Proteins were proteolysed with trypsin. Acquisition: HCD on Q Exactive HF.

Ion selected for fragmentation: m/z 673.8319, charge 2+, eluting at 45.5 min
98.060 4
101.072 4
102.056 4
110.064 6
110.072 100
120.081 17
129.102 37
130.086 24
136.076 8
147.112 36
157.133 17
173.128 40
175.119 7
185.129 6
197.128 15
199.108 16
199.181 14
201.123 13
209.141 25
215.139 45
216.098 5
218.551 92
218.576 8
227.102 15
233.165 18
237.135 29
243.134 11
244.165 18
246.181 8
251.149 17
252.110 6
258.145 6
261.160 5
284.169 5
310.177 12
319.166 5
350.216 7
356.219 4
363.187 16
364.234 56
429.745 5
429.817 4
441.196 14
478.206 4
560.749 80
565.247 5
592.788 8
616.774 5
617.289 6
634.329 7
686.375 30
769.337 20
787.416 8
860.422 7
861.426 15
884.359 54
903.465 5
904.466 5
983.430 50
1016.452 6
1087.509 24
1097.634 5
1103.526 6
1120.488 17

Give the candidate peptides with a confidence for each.
ILHVDGFSDSEK
ID confidence: 0.99

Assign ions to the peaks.
m/z 102.056: immonium E
m/z 110.072: immonium H
m/z 120.081: immonium F
m/z 129.102: y1-18
m/z 130.086: y1-17
m/z 147.112: y1
m/z 199.181: a2
m/z 209.141: int(HV-28)
m/z 237.135: int(HV)
m/z 251.149: int(LH)
m/z 258.145: y2-18
m/z 350.216: int(LHV)
m/z 363.187: y3
m/z 364.234: b3
m/z 560.749: y10^2
m/z 565.247: y5
m/z 617.289: y11^2
m/z 769.337: y7
m/z 884.359: y8
m/z 983.430: y9
m/z 1120.488: y10

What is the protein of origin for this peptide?
G protein alpha s subunit (Galphas, P20354), residues 65 to 76.

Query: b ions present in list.
b3.